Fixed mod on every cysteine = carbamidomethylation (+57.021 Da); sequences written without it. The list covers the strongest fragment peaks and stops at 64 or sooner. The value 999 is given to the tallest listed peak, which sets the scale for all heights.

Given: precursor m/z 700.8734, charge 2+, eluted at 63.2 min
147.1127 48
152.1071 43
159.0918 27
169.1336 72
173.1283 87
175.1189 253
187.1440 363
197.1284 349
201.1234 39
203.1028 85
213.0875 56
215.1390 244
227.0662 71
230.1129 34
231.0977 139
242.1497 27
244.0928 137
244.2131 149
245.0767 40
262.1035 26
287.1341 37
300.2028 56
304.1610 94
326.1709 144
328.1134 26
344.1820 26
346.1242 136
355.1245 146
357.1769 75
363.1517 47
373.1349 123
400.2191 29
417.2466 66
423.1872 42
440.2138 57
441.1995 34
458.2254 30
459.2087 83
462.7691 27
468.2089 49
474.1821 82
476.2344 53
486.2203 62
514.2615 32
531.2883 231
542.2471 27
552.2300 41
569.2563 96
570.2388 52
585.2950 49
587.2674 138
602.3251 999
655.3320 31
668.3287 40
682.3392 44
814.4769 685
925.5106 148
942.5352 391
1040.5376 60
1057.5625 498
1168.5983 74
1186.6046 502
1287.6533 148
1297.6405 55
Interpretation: LTEDQLVANIER (firm)
Modified residues: none | Monoisotopic mass: 1399.7307 Da | Explained intensity: 87% | Bond coverage: 10 of 11 | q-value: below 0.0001 | Protein: Large ribosomal subunit protein uL1 (RPL10A, O15613) | Position in protein: 171-182 | Protein's organism: Entamoeba histolytica
Identified fragments: 175.1189 y1, 187.1440 a2, 197.1284 b2-H2O, 203.1028 int TE-CO, 213.0875 int TE-H2O, 215.1390 b2, 227.0662 int ED-H2O, 231.0977 int TE, 242.1497 int QL, 244.0928 int DQ, 245.0767 int ED, 287.1341 y2-NH3, 304.1610 y2, 326.1709 b3-H2O, 328.1134 int TED-H2O, 344.1820 b3, 346.1242 int TED, 355.1245 int EDQ-H2O, 357.1769 int DQL, 373.1349 int EDQ, 400.2191 y3-NH3, 417.2466 y3, 441.1995 b4-H2O, 459.2087 b4, 462.7691 y8-H2O^2, 474.1821 int TEDQ, 486.2203 int EDQL, 514.2615 y4-NH3, 531.2883 y4, 569.2563 b5-H2O, 570.2388 b5-NH3, 585.2950 y5-NH3, 587.2674 b5, 602.3251 y5, 682.3392 b6-H2O, 814.4769 y7, 925.5106 y8-NH3, 942.5352 y8, 1040.5376 y9-NH3, 1057.5625 y9, 1168.5983 y10-H2O, 1186.6046 y10, 1287.6533 y11

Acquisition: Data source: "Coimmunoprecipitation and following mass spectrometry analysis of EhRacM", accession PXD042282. organism=Entamoeba histolytica HM-1:IMSS. The study asks which proteins bind the Rho small GTPase EhRacM, a negative regulator of macropinocytosis in Entamoeba histolytica. HA-tagged EhRacM and an empty HA vector (mock) were expressed in trophozoites, crosslinked, and immunoprecipitated with anti-HA. Three independent co-IP pairs were analysed by shotgun proteomics. Protein cleavage by trypsin. The instrument in this experiment was Orbitrap Fusion Lumos.